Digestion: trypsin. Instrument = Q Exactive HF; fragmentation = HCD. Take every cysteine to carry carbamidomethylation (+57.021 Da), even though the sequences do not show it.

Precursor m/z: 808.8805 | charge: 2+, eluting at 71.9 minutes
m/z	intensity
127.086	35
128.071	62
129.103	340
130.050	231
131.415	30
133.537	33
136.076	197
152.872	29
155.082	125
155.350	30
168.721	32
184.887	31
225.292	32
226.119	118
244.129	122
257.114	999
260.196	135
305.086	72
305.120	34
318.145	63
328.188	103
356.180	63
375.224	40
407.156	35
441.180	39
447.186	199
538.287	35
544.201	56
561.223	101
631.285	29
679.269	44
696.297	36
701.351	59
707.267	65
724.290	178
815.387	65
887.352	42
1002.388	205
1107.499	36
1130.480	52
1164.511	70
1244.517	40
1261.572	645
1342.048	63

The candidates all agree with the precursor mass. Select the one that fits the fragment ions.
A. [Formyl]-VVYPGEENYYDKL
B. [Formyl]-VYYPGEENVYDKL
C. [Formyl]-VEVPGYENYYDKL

C, [Formyl]-VEVPGYENYYDKL.

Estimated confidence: fairly confident
Fragment annotation:
257.114  b2
1261.572  y10
447.186  internal-PGYE
136.076  imm. Y
724.290  internal-PGYENY
260.196  y2
155.082  internal-PG
244.129  internal-DK
328.188  a3
1164.511  y9
815.387  y6
318.145  internal-PGY
356.180  b3
128.071  b1
701.351  y5
375.224  y3
1107.499  y8
127.086  internal-PG-CO
538.287  y4
407.156  internal-YEN
631.285  y10^2